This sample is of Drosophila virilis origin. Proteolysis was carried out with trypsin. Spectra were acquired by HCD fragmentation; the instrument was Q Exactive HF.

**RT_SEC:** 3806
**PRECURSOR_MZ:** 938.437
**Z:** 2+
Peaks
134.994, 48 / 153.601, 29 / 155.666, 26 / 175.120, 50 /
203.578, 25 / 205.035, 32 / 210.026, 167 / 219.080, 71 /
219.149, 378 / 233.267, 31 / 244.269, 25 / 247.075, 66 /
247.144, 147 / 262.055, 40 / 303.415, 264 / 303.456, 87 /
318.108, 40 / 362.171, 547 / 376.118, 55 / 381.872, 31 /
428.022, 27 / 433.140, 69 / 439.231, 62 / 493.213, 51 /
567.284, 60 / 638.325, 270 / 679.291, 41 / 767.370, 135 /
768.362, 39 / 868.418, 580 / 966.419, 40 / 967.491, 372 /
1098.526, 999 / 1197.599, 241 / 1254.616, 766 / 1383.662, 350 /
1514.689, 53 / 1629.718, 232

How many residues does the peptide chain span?
Residues: 16.

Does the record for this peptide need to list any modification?
No, there is none to report.

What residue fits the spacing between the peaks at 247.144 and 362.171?
The two peaks differ by 115.027; this matches aspartate (D), residue mass 115.027.

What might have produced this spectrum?
FVDMEGVMVTEAQYTR [99%]

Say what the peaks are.
1098.526 y9
1254.616 y11
868.418 y7
362.171 b3
219.149 a2
967.491 y8
1383.662 y12
638.325 y5
1197.599 y10
1629.718 y14
247.144 b2
767.370 y6
219.080 internal DM-CO
433.140 internal DMEG
247.075 internal DM
439.231 y3
567.284 y4
376.118 internal DME
1514.689 y13
493.213 b4
175.120 y1

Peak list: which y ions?
y1, y3, y4, y5, y6, y7, y8, y9, y10, y11, y12, y13 and y14.

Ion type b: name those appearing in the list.
b2, b3 and b4.

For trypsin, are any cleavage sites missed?
It has none.